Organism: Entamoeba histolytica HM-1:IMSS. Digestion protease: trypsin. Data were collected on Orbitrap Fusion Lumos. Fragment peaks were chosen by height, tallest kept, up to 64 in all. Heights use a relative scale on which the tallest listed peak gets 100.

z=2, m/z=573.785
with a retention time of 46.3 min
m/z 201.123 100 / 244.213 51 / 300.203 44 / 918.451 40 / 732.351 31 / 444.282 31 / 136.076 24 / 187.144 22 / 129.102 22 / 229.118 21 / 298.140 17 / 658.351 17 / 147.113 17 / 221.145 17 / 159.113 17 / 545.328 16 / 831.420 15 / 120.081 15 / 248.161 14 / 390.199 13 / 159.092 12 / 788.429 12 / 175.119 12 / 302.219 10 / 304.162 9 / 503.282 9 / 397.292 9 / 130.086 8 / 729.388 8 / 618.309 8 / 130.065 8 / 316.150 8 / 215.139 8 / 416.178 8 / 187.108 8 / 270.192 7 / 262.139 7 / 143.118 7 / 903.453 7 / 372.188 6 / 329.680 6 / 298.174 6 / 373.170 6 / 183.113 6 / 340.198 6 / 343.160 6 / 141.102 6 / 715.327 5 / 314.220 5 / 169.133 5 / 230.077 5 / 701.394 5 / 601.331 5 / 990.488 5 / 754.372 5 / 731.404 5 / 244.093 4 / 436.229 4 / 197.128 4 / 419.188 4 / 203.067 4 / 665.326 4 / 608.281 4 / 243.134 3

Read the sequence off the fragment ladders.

The precursor has m/z 573.785 and charge 2+, which gives a neutral mass of 1145.555 Da.

The y ions, taken from the C-terminus, build up from water plus a proton (19.018):
y1 147.113: +128.095 = K
y2 262.139: +115.026 = D
y3 390.199: +128.060 = Q
y4 503.282: +113.083 = L/I
y5 618.309: +115.027 = D
y6 732.351: +114.042 = N
y7 831.420: +99.069 = V
y8 918.451: +87.031 = S
From the end of the y ladder to the whole peptide (MH+): 228.11 = a mass that would fit D + L/I, or E + V, or M + P

b series (read from the N-terminus; start 1.007, a proton):
b2 229.118: +228.111 = a mass that would fit D + L/I, or E + V, or M + P
b3 316.150: +87.032 = S

Sequence with mass gaps: (228.111 Da)SVNDLQDK. Each L may be isoleucine.

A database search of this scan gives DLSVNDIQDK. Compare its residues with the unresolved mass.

The gap of 228.111 is DL, calculated 228.111.
Whole peptide: calculated 1145.556 Da, measured 1145.555.

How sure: 99%
Fragment ions:
y1	147.113
y2	262.139
y3	390.199
y4	503.282
y5	618.309
y6	732.351
y7	831.420
y8	918.451
b2	229.118
b3	316.150
y1-18	129.102
y1-17	130.086
y3-18	372.188
y3-17	373.170
y6-17	715.327
b3-18	298.140
a2	201.123
internal-NDI	343.160
internal-SVND	416.178